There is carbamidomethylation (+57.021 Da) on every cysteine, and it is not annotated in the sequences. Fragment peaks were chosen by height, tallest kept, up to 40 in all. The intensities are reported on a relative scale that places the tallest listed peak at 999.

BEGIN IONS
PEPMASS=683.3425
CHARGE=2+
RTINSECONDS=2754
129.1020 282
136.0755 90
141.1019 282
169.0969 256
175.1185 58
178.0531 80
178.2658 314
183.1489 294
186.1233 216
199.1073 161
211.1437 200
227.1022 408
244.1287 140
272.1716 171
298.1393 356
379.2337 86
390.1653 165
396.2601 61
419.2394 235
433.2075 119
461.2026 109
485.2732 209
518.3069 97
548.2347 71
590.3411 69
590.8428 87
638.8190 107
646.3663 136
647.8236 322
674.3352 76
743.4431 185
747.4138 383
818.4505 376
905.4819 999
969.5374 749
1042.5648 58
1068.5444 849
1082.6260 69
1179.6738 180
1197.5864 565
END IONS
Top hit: APEYSATQVFPR
Est. probability: 99%
Intensity explained: 66%
Cleavages seen: 11 of 11
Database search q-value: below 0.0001
Source protein: Tubulin-specific chaperone D (TBCD, A0A096NTQ7)
Location: 594-605
Ions assigned: imm Y at 136.08, a2 at 141.10, b2 at 169.10, y1 at 175.12, internal PE-CO at 199.11, internal PE at 227.10, y2 at 272.17, b3 at 298.14, internal PEY at 390.17, y3 at 419.24, a4 at 433.21, b4 at 461.20, y4 at 518.31, b5 at 548.23, y11-H2O++ at 638.82, y5 at 646.37, y11++ at 647.82, precursor-H2O++ at 674.34, y6 at 747.41, y7 at 818.45, y8 at 905.48, y9 at 1068.54, y10 at 1197.59
Probably co-isolated: GKPLPEPVLWTK [z=2] - b2 at 186.12, b4 at 396.26, y6 at 743.44, y8 at 969.54, y9 at 1082.63, y10 at 1179.67

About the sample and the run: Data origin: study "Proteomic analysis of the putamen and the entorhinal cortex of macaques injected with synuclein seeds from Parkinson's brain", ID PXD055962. Sample conditions: organism: Papio (baboon). The protein sample was treated with trypsin for digestion. Instrument = Orbitrap Fusion Lumos; fragmentation = HCD.